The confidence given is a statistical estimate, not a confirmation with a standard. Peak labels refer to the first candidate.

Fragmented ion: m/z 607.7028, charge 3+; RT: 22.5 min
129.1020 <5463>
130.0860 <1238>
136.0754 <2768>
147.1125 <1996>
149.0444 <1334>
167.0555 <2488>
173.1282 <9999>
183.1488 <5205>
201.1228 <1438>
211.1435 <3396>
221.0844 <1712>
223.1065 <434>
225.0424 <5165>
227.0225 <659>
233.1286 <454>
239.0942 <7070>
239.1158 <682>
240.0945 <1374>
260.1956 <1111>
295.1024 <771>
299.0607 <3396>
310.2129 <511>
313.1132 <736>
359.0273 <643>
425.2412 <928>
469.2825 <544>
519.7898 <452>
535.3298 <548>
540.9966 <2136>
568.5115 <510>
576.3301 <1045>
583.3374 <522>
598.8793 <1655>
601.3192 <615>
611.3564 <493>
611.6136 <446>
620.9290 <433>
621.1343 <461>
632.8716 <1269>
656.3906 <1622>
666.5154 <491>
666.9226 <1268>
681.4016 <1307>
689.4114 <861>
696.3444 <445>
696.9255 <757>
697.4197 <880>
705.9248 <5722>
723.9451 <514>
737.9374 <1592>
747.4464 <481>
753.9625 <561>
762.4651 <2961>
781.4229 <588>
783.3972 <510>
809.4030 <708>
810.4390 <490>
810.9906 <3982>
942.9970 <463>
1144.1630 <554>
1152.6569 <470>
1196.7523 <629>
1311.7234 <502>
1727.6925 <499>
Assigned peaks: y(1) 147.1125 | y(2) 260.1956 | y(10) 1196.7523 | y(10)++ 598.8793 | y(11)++ 656.3906 | y(12)++ 705.9248 | y(13)++ 762.4651 | y(14)++ 810.9906 | y(14)+++ 540.9966 | b(2) 201.1228 | y(1)-H2O 129.1020 | y(1)-NH3 130.0860 | y(12)-H2O++ 696.9255 | a(2) 173.1282 | int PLV 310.2129 | int PLVD 425.2412
Candidate peptides:
- SLPLVDTHSKRTLLIK | 90%
Mods: none; Monoisotopic mass: 1820.0884 Da; Mass error: -1.0 ppm; Intensity explained: 42%; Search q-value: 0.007; Species: Homo sapiens

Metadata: Sample species: Homo sapiens. Sample details: material: kidney tumour tissue; clinical group: renal cell carcinoma; extract: HLA class I immunopeptides (W6/32 immunoprecipitation); fraction: 4. Prep note: protease digestion skipped. Acquisition instrument: Q Exactive HF.